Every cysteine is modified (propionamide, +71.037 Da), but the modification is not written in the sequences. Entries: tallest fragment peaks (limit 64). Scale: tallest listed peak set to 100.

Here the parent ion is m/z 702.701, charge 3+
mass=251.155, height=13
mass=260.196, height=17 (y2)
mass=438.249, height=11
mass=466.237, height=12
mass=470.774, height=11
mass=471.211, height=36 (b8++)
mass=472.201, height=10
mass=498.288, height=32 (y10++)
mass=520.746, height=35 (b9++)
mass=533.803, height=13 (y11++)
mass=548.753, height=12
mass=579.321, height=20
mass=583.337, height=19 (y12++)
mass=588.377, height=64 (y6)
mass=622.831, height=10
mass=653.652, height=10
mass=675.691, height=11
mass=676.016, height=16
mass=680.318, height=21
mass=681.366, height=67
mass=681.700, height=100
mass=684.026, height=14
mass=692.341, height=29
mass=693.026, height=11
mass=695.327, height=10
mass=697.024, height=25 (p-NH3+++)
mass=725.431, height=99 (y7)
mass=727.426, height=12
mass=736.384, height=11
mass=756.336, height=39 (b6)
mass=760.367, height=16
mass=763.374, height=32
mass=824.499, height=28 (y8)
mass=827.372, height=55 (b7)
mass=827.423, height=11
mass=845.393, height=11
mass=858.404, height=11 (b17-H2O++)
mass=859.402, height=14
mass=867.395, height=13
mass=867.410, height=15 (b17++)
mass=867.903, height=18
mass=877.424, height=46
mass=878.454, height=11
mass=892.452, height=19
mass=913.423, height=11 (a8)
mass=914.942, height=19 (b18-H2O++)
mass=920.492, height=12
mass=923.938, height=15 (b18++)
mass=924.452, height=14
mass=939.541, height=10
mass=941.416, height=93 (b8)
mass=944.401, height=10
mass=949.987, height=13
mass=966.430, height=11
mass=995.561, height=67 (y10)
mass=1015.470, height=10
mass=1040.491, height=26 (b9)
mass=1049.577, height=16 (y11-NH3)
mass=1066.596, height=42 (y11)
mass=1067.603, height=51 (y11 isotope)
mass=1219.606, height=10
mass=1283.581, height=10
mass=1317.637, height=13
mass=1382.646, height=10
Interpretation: (fo)-IMRPDDANVAGNVHGGTILK
Reliability: 75%
Neutral mass: 2105.081 Da

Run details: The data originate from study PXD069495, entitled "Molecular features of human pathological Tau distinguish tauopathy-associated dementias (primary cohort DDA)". This sample is of Homo sapiens origin. Recorded for this sample: material: cerebral cortex; clinical group: chronic traumatic encephalopathy; extract: sarkosyl-insoluble fraction. Protease used: trypsin. Acquired on timsTOF Pro.